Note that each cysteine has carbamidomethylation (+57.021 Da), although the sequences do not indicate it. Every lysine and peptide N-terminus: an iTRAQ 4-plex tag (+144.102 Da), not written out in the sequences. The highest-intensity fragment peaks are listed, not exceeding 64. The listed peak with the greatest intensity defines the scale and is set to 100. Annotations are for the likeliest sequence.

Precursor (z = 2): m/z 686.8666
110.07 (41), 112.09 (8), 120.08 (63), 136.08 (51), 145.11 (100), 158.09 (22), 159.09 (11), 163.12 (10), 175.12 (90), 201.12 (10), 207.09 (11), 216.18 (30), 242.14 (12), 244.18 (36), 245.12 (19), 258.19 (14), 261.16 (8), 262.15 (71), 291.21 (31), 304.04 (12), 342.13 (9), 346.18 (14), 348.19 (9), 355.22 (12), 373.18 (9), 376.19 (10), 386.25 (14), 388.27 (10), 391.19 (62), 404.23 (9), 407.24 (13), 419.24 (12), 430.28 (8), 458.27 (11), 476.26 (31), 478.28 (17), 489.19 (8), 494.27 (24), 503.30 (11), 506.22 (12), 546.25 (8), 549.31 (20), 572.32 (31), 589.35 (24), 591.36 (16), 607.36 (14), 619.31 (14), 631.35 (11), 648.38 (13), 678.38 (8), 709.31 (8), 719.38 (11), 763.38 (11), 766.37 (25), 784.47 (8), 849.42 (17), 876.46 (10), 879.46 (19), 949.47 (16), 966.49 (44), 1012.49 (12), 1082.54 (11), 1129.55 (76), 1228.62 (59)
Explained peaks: 175.12 y1; 262.15 y2; 391.19 y3; 506.22 y4; 619.31 y5; 766.37 y6; 879.46 y7; 966.49 y8; 1129.55 y9; 244.18 b1; 407.24 b2; 494.27 b3; 607.36 b4; 158.09 y1-NH3; 245.12 y2-NH3; 373.18 y3-H2O; 489.19 y4-NH3; 949.47 y8-NH3; 476.26 b3-H2O; 589.35 b4-H2O; 216.18 a1; 201.12 SL internal; 261.16 LF internal; 348.19 SLF internal; 376.19 FLD internal; 112.09 imm. R-NH3; 120.08 imm. F; 136.08 imm. Y; 145.11 whole tag
Candidate: VYSLFLDESR [confident]
Error: +2.2 ppm
Matched intensity: 64%
Bond coverage: 9 of 9
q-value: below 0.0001
Protein: RuvB-like 2 (Ruvbl2, Q9WTM5)
Position in protein: 429-438

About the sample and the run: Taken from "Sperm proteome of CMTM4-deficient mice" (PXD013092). Species sampled: Mus musculus. The sample: material: sperm; itraq mix: Cmtm4 knockout and wild type. Protease for the digest: trypsin. Source instrument: Q Exactive.